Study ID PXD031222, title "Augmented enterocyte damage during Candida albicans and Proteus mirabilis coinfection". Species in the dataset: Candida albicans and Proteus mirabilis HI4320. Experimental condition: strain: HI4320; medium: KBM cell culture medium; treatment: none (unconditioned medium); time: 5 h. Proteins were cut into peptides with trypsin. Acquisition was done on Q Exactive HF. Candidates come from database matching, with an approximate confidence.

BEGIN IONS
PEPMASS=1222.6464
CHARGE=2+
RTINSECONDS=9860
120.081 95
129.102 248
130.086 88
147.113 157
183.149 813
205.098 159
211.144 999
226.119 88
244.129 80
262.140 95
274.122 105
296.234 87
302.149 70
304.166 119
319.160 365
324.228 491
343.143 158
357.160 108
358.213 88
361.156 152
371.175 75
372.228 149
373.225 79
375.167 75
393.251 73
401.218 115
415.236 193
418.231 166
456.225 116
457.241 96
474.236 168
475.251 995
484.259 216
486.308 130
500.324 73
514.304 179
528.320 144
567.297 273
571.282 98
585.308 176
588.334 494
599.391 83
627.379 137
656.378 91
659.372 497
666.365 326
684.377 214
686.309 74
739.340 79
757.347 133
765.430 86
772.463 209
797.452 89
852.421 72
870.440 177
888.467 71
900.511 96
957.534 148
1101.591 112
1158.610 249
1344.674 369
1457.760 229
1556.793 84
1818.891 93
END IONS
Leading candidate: FGVPIIC[Carbamidomethyl]TVIGEGGSGGALAIGVGDK (almost certain)
Elemental formula: C108H178N28O34S
Error: +0.1 ppm
Matched intensity: 77%
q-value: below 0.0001
Measured neutral mass: 2443.278 Da
Ions assigned:
mz,ion
211.144,int(PI)
475.251,y5
183.149,int(PI-CO)
659.372,y7
588.334,y6
324.228,int(PII)
1344.674,y16
319.160,y3
1158.610,y14
129.102,y1-H2O
1457.760,y17
484.259,int(PIIC[Carbamidomethyl])
684.377,int(PIIC[Carbamidomethyl]TV)
772.463,y8
514.304,b5
585.308,int(PIIC[Carbamidomethyl]T)
474.236,int(IC[Carbamidomethyl]TV)
418.231,y4
205.098,b2
343.143,int(C[Carbamidomethyl]TV-H2O)
147.113,y1
361.156,int(C[Carbamidomethyl]TV)
957.534,y11
627.379,b6
486.308,a5
304.166,b3
401.218,b4
1101.591,y13
357.160,int(IC[Carbamidomethyl]T-H2O)
274.122,int(IC[Carbamidomethyl])
900.511,y10
457.241,y5-H2O
120.081,Imm-F
262.140,y2
130.086,y1-NH3
599.391,a6
244.129,y2-H2O
373.225,a4
375.167,int(IC[Carbamidomethyl]T)
888.467,b8